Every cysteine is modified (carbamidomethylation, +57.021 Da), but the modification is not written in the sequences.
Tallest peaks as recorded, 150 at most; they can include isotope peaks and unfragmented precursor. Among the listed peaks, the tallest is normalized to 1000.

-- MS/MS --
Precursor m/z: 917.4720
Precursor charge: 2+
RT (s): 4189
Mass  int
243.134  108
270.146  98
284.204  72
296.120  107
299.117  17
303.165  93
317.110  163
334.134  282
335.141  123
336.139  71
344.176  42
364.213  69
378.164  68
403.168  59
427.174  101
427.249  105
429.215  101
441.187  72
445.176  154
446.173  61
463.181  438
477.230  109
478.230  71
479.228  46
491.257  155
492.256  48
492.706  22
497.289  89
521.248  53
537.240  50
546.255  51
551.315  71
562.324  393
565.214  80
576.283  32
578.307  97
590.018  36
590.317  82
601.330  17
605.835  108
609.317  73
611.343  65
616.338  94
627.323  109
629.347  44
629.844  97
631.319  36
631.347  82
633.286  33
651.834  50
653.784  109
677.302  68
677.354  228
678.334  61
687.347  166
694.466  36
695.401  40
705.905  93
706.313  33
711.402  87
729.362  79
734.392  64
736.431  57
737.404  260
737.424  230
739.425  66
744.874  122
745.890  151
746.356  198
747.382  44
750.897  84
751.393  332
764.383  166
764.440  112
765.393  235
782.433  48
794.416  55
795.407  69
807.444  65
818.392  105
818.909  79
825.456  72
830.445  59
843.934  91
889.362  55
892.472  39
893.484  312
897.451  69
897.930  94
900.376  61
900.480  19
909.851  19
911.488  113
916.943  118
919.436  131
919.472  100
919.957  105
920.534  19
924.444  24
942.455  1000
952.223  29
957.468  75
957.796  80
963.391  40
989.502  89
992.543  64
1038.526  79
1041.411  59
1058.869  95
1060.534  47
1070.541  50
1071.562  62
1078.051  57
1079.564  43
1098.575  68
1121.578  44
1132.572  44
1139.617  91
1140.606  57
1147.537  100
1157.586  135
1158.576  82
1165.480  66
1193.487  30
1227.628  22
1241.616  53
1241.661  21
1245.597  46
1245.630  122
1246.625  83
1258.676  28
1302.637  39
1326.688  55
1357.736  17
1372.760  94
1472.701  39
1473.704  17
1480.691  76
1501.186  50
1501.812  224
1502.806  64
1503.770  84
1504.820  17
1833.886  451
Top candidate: VVYDISSKPPATIEWE
P(correct): 99%
Calculated monoisotopic mass: 1832.9196 Da | Precursor error: +5.3 ppm | Explained intensity: 31% | Species: Flavobacterium johnsoniae | Observed mass: 1832.929 Da
What each peak is: 270.146: internal PAT | 303.165: internal SSK | 334.134: y2 | 378.164: internal VYD | 445.176: y3-H2O | 463.181: y3 | 477.230: b4 | 478.230: b4 M+1 | 562.324: a5 | 590.317: b5 | 629.844: b12(2+) | 677.302: y5 | 677.354: b6 | 746.356: b7-H2O | 750.897: b14(2+) | 764.383: b7 | 818.392: y14(2+) | 843.934: b15(2+) | 892.472: b8 | 924.444: y8-H2O | 942.455: y8 | 1070.541: y9 | 1139.617: b11-H2O | 1140.606: b11-NH3 | 1157.586: y10 | 1241.616: b12-NH3 | 1258.676: b12 | 1472.701: y13 | 1473.704: y13 M+1

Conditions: The sample was sourced from Flavobacterium johnsoniae. Recorded for this sample: medium: CYE medium. Digestion protease: trypsin. Acquired on timsTOF Pro.